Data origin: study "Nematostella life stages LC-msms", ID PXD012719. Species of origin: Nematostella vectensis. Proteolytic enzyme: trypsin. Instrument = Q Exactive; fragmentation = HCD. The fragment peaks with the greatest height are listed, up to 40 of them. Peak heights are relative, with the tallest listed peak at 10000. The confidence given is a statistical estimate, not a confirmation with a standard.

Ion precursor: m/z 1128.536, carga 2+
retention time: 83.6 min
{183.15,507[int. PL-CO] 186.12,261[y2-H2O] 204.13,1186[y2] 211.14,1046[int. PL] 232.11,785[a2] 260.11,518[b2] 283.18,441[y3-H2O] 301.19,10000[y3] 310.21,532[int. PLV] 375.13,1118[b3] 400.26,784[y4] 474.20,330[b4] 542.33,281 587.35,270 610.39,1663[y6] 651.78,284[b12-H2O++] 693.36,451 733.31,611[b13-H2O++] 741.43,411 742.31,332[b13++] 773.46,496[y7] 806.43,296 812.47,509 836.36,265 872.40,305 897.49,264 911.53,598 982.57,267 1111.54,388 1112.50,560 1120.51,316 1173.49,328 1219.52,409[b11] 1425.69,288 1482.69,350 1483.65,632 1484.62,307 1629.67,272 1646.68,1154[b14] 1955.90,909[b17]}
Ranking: {"C[Carbamidomethyl]VDVGDGKC[Carbamidomethyl]EVTYYPLVPGK": "confident, 99%"}
Calculated monoisotopic mass: 2255.0602 Da
Matched intensity: 76%
Measured neutral mass: 2255.057 Da